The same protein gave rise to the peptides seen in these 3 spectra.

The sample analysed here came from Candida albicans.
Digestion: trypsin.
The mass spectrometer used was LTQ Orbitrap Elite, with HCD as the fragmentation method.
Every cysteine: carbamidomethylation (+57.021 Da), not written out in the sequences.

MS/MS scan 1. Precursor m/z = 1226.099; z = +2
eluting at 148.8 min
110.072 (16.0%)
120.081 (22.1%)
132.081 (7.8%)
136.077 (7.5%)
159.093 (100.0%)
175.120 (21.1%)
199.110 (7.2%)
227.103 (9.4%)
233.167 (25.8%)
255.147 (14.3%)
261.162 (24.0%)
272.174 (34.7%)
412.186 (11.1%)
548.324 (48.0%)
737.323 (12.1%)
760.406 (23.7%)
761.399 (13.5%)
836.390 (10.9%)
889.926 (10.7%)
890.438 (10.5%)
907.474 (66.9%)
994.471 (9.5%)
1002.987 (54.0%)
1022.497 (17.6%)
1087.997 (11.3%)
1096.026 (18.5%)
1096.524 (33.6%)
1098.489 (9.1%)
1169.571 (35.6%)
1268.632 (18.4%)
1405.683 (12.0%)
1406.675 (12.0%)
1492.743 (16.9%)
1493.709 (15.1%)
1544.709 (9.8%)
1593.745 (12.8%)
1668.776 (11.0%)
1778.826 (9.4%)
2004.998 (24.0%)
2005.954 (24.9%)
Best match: IFWPEGQTSHVFDFPDYIPR
Confidence: 0.99
Ion assignments: 110.072 (immonium H), 120.081 (immonium F), 136.077 (immonium Y), 159.093 (immonium W), 175.120 (y1), 199.110 (internal-PE-CO), 227.103 (internal-PE), 233.167 (a2), 255.147 (y2-NH3), 261.162 (b2), 272.174 (y2), 412.186 (internal-PEGQ), 548.324 (y4), 760.406 (y6), 889.926 (y15++), 890.438 (y7-NH3), 907.474 (y7), 994.471 (y17-NH3++), 1002.987 (y17++), 1022.497 (y8), 1096.026 (y18++), 1096.524 (y18++ M+1), 1169.571 (y9), 1268.632 (y10), 1405.683 (y11), 1406.675 (y11 M+1), 1492.743 (y12), 1544.709 (b13), 1593.745 (y13), 1778.826 (y15), 2004.998 (y17)

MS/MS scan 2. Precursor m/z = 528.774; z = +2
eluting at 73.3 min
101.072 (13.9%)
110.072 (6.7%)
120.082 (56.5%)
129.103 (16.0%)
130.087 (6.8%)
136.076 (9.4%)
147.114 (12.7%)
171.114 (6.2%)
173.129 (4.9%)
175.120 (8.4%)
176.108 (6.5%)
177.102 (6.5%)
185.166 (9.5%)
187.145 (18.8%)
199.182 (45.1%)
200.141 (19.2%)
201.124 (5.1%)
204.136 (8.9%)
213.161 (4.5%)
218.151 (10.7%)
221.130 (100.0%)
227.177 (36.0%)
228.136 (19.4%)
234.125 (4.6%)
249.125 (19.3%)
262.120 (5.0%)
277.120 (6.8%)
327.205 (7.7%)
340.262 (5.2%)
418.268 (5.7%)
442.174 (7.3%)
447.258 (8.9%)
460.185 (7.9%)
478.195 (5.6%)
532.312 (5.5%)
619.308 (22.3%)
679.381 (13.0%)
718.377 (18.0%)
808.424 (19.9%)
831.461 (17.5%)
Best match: TFEFNSIAK
Confidence: 0.99
Ion assignments: 120.082 (immonium F), 129.103 (y1-H2O), 130.087 (y1-NH3), 147.114 (y1), 200.141 (y2-H2O), 201.124 (y2-NH3), 218.151 (y2), 221.130 (a2), 234.125 (internal-FN-CO), 249.125 (b2), 262.120 (internal-FN), 277.120 (internal-FE), 418.268 (y4), 478.195 (internal-EFNS), 532.312 (y5), 679.381 (y6), 808.424 (y7)
Probably co-isolated: LLLVGDSGVGK, charge 2, m/z 529.32; its peaks: 204.136 (y2), 227.177 (b2), 340.262 (b3), 447.258 (y5), 619.308 (y7), 718.377 (y8), 831.461 (y9)

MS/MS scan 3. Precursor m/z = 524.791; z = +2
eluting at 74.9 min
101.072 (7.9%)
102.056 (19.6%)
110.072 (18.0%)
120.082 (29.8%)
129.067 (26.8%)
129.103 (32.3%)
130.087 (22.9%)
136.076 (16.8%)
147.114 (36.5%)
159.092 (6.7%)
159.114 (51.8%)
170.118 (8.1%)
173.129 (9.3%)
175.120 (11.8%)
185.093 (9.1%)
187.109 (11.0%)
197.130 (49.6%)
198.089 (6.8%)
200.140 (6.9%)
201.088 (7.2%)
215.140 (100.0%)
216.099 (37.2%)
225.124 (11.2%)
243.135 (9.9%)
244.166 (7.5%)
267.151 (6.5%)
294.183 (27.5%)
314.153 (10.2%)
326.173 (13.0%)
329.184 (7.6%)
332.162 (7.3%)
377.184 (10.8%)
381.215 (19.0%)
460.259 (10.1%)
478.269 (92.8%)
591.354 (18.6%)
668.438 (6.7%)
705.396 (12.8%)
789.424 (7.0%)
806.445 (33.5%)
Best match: EITNLPSFK
Confidence: 0.99
Ion assignments: 102.056 (a1), 120.082 (immonium F), 129.103 (y1-H2O), 130.087 (y1-NH3), 147.114 (y1), 185.093 (internal-PS), 198.089 (internal-TN-H2O), 215.140 (a2), 216.099 (internal-TN), 225.124 (b2-H2O), 243.135 (b2), 294.183 (y2), 314.153 (internal-PSF-H2O), 326.173 (b3-H2O), 329.184 (internal-ITN), 332.162 (internal-PSF), 381.215 (y3), 460.259 (y4-H2O), 478.269 (y4), 591.354 (y5), 705.396 (y6), 789.424 (y7-NH3), 806.445 (y7)

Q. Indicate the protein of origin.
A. Mitochondrial 54S ribosomal protein YmL40 (MRPL40, Q5A6S0).

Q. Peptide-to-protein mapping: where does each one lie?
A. EITNLPSFK (30-38), IFWPEGQTSHVFDFPDYIPR (102-121), TFEFNSIAK (197-205).

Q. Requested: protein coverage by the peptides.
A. covered=38; length=338 residues; coverage=11%